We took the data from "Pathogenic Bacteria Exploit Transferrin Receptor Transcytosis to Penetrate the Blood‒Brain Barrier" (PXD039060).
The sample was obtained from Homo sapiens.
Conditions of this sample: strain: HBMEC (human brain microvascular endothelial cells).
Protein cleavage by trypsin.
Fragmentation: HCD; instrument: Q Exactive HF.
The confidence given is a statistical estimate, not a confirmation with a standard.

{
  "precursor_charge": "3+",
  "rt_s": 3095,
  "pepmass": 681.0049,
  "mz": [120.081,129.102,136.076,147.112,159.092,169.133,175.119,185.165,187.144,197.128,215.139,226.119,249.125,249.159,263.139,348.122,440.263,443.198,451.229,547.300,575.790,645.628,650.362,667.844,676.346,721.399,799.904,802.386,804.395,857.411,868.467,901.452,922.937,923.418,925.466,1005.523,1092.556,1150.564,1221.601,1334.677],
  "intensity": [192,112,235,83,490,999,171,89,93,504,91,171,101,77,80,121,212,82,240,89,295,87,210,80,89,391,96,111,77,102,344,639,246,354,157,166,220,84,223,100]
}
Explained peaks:
175.119,y1
650.362,y6
721.399,y7
868.467,y8
1005.523,y9
1092.556,y10
1221.601,y11
1334.677,y12
667.844,y12^2+
799.904,y14^2+
857.411,y15^2+
922.937,y16^2+
197.128,b2
443.198,b4
802.386,b7-H2O
169.133,a2
348.122,MDT internal
120.081,imm. F
136.076,imm. Y
ID: PVMDTYIESHFAGALAYR
Match confidence: 99%
Modified residues: none
Calculated monoisotopic mass: 2039.9775 Da
Precursor mass error: +7.5 ppm
Intensity explained: 55%
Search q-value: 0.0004
Residues the ladder does not order: P1-V2, T5-Y6, G13-Y17